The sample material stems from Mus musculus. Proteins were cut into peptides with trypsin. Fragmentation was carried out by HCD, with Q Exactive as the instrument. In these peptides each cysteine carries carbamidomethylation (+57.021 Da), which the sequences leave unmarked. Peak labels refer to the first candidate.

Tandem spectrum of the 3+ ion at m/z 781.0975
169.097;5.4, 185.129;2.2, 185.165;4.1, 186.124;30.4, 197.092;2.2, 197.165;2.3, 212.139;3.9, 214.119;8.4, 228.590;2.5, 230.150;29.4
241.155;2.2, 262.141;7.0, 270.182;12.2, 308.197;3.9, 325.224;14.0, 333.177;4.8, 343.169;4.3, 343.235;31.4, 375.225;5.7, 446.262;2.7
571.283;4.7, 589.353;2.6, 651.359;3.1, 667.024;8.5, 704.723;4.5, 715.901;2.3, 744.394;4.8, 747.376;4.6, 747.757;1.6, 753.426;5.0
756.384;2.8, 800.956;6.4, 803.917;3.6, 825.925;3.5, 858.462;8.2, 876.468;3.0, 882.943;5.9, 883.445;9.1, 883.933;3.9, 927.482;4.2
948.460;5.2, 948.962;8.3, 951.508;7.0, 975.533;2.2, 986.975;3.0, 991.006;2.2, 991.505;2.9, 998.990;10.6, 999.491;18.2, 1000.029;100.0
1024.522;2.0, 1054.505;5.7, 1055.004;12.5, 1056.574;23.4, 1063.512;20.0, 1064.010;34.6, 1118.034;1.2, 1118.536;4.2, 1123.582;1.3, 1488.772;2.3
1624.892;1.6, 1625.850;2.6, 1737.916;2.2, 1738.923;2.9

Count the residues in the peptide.
Peptide length = 21 residues.

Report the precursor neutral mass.
From (m/z − 1.00728) × 3 we get 2340.271 Da.

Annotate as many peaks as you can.
1000.029 → y18(2+)
343.235 → b3
230.150 → b2
1056.574 → y19(2+)
325.224 → b3-H2O
667.024 → y18(3+)
858.462 → y16(2+)
262.141 → y2
951.508 → y17(2+)
800.956 → y15(2+)
375.225 → y3
927.482 → b17(2+)
212.139 → b2-H2O
876.468 → y8
991.505 → y18-NH3(2+)
589.353 → y5
715.901 → y13(2+)
975.533 → y9

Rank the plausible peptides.
TKLPWDAVGRLEVGTETIIDK
Estimated confidence: 99%